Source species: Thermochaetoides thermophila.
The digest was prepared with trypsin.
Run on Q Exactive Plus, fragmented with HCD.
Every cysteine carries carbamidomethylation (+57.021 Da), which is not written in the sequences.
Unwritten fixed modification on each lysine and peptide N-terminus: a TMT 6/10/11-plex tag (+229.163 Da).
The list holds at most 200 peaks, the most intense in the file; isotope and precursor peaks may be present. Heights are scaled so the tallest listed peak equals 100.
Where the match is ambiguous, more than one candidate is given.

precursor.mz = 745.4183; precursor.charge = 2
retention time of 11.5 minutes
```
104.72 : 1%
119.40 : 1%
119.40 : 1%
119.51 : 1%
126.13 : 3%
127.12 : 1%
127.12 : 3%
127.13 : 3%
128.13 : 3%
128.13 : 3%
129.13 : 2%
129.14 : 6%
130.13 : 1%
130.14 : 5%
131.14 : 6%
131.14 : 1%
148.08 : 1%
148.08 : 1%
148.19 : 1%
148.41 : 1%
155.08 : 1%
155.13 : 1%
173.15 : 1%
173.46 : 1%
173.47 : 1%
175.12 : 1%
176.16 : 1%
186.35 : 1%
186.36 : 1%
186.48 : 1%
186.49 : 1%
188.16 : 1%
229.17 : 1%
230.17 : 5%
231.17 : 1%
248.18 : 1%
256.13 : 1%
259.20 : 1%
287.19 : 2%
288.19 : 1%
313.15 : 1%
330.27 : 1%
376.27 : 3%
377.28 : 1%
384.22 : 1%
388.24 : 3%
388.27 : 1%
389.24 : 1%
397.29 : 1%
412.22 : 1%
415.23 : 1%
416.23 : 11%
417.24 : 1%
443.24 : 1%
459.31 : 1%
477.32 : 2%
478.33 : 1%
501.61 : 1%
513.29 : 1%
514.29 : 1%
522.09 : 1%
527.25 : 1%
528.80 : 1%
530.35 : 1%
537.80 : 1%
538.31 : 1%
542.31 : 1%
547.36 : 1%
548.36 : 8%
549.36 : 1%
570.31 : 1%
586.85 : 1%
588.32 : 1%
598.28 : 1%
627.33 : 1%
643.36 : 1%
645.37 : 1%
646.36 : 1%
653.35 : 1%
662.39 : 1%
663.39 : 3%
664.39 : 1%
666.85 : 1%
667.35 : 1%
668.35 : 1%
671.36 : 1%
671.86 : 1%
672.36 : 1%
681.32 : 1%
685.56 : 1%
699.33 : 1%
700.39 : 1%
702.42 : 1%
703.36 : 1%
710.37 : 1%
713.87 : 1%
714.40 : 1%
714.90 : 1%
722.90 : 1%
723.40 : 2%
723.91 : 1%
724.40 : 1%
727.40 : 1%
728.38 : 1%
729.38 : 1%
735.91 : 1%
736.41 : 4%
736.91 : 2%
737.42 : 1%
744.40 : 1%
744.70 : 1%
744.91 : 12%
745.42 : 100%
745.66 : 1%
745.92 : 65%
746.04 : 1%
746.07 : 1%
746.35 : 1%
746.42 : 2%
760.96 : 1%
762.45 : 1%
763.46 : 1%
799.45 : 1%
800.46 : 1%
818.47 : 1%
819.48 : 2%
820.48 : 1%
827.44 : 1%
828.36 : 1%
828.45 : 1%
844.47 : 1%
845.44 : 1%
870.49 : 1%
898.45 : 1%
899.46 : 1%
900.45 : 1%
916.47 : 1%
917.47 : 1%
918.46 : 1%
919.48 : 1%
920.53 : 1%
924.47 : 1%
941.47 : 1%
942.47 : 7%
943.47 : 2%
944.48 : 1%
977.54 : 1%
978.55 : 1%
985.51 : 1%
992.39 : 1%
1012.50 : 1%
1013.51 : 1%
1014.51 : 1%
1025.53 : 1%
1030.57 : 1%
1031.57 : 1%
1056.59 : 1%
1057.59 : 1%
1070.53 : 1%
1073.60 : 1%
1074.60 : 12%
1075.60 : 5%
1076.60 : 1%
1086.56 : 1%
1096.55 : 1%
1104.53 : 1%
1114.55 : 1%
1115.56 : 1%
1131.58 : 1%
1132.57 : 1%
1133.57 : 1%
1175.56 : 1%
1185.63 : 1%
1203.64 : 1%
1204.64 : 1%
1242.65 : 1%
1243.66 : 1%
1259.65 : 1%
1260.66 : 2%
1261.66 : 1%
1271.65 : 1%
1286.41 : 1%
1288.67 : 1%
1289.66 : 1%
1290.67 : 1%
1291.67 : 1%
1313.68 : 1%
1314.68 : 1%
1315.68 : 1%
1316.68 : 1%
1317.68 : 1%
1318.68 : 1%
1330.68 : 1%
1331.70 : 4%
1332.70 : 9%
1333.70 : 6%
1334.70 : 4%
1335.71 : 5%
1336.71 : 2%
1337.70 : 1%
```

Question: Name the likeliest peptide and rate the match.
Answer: GEPGTGVDATK
Confidence: very high, 99%
Runners-up: none

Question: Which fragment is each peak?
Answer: 126.13 (reporter); 127.12 (reporter); 127.12 (reporter); 127.13 (reporter); 128.13 (reporter); 128.13 (reporter); 129.13 (reporter); 129.14 (reporter); 130.13 (reporter); 130.14 (reporter); 131.14 (reporter); 131.14 (reporter); 155.08 (internal PG); 230.17 (whole tag); 231.17 (whole tag 13C); 256.13 (internal PGT); 259.20 (a_1); 287.19 (b_1); 288.19 (b_1 13C); 313.15 (internal PGTG); 376.27 (y_1); 377.28 (y_1 13C); 388.24 (a_2); 389.24 (a_2 13C); 412.22 (internal PGTGV); 416.23 (b_2); 417.24 (b_2 13C); 459.31 (y_2-H2O); 477.32 (y_2); 478.33 (y_2 13C); 513.29 (b_3); 514.29 (b_3 13C); 527.25 (internal PGTGVD); 528.80 (y_9-H2O++); 530.35 (y_3-H2O); 537.80 (y_9++); 538.31 (y_9++ 13C); 542.31 (a_4); 548.36 (y_3); 549.36 (y_3 13C); 570.31 (b_4); 643.36 (a_5); 645.37 (y_4-H2O); 646.36 (y_4-NH3); 653.35 (b_5-H2O); 663.39 (y_4); 664.39 (y_4 13C); 671.36 (b_5); 672.36 (b_5 13C); 710.37 (b_6-H2O); 728.38 (b_6); 729.38 (b_6 13C); 736.41 (precursor-H2O++); 736.91 (precursor-H2O++ 13C); 737.42 (precursor-H2O++ 13C2); 745.42 (precursor++); 745.92 (precursor++ 13C); 762.45 (y_5); 763.46 (y_5 13C); 799.45 (a_7); 800.46 (a_7 13C); 819.48 (y_6); 820.48 (y_6 13C); 827.44 (b_7); 828.45 (b_7 13C); 920.53 (y_7); 942.47 (b_8); 943.47 (b_8 13C); 944.48 (b_8 13C2); 977.54 (y_8); 978.55 (y_8 13C); 985.51 (a_9); 1013.51 (b_9); 1014.51 (b_9 13C); 1056.59 (y_9-H2O); 1057.59 (y_9-H2O 13C); 1074.60 (y_9); 1075.60 (y_9 13C); 1076.60 (y_9 13C2); 1086.56 (a_10); 1114.55 (b_10); 1115.56 (b_10 13C); 1185.63 (y_10-H2O); 1203.64 (y_10); 1204.64 (y_10 13C)